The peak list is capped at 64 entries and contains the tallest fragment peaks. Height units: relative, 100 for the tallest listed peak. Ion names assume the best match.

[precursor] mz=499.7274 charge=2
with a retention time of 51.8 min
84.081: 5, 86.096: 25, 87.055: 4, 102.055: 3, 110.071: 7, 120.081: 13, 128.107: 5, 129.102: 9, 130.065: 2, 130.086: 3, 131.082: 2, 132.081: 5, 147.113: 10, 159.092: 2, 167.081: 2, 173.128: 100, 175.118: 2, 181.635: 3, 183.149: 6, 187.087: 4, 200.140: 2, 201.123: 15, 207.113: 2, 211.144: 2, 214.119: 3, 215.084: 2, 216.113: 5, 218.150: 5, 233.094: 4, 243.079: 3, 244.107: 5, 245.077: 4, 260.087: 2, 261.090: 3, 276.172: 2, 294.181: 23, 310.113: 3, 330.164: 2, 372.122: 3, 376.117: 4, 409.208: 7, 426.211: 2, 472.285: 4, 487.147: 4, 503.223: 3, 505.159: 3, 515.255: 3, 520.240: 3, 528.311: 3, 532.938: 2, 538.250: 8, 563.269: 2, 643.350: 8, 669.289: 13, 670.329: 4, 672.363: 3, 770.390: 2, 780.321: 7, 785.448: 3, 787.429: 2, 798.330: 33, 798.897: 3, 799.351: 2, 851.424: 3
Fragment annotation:
  147.113 y1 +K
  294.181 y2 +F
  409.208 y3 +D
  538.250 y4 +E
  669.289 y5 +M
  798.330 y6 +E
  201.123 b2 +SI
  330.164 b3 +E
  129.102 y1-18
  130.086 y1-17
  276.172 y2-18
  520.240 y4-18
  780.321 y6-18
  173.128 a2
  233.094 int EM-28
  243.079 int EM-18
  245.077 int ED
  261.090 int EM
  376.117 int MED
  505.159 int EMED
  84.081 immonium K-17
  86.096 immonium L/I
  102.055 immonium E
  120.081 immonium F
Possible sequences:
* SIEMEDFK (0.99)
Modifications: none
Precursor error: -2.4 ppm
Measured neutral mass: 997.440 Da
Termini: one end was not made by the enzyme

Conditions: Origin (species): Arabidopsis thaliana. Sample conditions: genotype: DCS1 overexpression (YFP tag); treatment: immunoprecipitation bait DCS1 (YFP tag). The protein sample was treated with trypsin for digestion. Instrument: Orbitrap Fusion (fragmentation by HCD).